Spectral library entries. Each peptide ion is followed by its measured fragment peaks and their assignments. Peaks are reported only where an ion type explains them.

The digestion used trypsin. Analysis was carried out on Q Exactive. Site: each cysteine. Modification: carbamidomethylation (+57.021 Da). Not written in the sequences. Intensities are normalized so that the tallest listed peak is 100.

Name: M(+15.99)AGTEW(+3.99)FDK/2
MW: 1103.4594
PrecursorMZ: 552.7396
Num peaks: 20
102.056 32 imm E
120.081 40 imm F
129.103 68 y1-H2O+
130.087 67 y1-NH3+
147.113 67 y1+
155.082 20 b2-CH4SO+
191.086 100 a2+
212.104 23 b3-CH4SO+
219.081 31 b2+
244.130 10 y2-H2O+
245.113 8 y2-NH3+
262.140 61 y2+
276.101 5 b3+
409.210 49 y3+
582.256 23 y4-NH3+
599.280 15 y4+
728.324 8 y5+
829.374 12 y6+
886.390 30 y7+
957.433 9 y8+
Confidence in the match: 0.90

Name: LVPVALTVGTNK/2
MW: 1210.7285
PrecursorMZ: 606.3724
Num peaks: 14
129.103 35 y1-H2O+
130.086 18 y1-NH3+
147.113 26 y1+
185.165 46 a2+
261.156 11 y2+
268.165 39 int(PVA)
362.207 6 y3+
419.225 31 y4+
518.291 7 y5+
619.338 26 y6+
732.424 35 y7+
803.460 100 y8+
902.533 23 y9+
999.573 29 y10+
Confidence in the match: 0.99

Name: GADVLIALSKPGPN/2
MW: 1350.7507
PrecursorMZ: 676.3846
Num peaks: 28
101.071 11 a2+
129.066 17 b2+
155.082 8 int(PG)
185.128 4 int(IA)
185.165 7 int(VL-CO)
187.108 13 int(DV-CO)
199.181 8 int(LI-CO)
213.160 8 int(VL)
215.103 6 int(DV)
216.134 25 int(SK)
227.176 6 int(LI)
230.114 32 y2+
244.093 51 b3+
287.135 17 y3+
298.212 9 int(LIA)
315.166 27 a4+
343.161 20 b4+
367.162 14 y4-NH3+
384.188 100 y4+
428.249 11 a5+
456.243 11 b5+
495.264 3 y5-NH3+
512.285 16 y5+
582.279 3 y6-NH3+
599.312 14 y6+
712.394 12 y7+
783.433 23 y8+
896.515 15 y9+
Confidence in the match: 0.99